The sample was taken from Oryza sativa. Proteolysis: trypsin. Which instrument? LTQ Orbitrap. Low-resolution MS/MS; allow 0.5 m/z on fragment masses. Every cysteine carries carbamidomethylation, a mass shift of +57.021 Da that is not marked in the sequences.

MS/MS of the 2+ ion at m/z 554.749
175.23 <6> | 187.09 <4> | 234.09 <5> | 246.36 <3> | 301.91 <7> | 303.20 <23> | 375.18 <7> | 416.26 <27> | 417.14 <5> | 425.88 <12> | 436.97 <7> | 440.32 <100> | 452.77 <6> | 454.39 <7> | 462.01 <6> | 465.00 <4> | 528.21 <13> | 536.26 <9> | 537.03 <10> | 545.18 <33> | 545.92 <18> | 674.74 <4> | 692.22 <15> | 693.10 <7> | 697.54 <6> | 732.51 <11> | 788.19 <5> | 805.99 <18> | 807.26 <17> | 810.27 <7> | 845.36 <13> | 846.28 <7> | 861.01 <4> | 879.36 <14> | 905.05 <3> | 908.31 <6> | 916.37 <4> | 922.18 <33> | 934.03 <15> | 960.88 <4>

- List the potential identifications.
  DADDEFLQR (confidence 99%)

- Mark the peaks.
  187.09 b2
301.91 b3
303.20 y2
416.26 y3
692.22 y5
788.19 b7-H2O
805.99 b7
807.26 y6
916.37 b8-H2O
922.18 y7
934.03 b8

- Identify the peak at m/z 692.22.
  That's y5 at m/z 692.22, in other words the last 5 residues (EFLQR), charge 1+.

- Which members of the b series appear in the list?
  b2, b3, b7 and b8.

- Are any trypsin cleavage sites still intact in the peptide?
  None were missed.

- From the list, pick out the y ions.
  y2, y3, y5, y6 and y7.